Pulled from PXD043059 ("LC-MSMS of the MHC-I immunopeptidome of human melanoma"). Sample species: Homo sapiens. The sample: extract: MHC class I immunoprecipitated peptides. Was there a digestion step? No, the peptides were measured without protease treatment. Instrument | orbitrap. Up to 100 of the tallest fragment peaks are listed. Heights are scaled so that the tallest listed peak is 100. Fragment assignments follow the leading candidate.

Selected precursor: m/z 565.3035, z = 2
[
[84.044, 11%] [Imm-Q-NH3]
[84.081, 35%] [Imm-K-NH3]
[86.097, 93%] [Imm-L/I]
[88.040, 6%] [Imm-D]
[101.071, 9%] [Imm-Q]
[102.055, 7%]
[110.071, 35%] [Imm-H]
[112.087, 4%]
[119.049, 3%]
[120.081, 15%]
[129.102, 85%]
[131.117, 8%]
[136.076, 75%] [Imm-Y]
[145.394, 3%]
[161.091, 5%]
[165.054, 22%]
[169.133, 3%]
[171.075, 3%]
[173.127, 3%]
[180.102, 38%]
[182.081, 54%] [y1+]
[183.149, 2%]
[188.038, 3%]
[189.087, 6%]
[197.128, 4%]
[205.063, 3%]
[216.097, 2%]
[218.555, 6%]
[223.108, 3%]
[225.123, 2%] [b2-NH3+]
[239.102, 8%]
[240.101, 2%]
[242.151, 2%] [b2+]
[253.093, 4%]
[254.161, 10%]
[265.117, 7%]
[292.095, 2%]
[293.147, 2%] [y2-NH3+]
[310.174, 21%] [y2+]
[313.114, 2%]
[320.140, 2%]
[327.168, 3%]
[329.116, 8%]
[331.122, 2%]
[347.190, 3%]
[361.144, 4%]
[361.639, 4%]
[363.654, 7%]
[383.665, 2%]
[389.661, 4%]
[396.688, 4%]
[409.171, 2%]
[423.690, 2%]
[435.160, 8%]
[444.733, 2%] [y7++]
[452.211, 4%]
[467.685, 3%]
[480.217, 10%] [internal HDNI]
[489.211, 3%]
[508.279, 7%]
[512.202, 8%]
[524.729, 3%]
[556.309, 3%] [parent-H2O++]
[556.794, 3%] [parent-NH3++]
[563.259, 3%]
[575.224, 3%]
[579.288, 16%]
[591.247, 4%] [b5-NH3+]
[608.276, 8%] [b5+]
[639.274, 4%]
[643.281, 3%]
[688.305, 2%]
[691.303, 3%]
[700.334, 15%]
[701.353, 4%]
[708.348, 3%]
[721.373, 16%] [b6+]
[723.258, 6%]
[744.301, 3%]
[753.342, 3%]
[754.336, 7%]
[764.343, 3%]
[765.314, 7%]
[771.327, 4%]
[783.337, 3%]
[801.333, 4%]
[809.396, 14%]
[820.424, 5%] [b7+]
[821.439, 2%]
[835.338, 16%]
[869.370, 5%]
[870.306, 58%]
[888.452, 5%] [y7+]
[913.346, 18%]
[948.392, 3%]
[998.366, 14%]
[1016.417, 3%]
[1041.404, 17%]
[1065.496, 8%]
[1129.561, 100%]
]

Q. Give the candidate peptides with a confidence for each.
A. LQHDNIVKY
Reliability: 0.90

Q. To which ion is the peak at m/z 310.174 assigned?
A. It is y2+ at m/z 310.174: the last 2 residues (KY), charge 1+.

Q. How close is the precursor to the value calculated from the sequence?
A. m/z calculated: 565.3037. Resulting error: -0.3 ppm.

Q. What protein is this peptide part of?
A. Tyrosine-protein kinase JAK2 (JAK2, O60674), residues 905 to 913.

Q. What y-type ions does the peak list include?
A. y1, y2 and y7.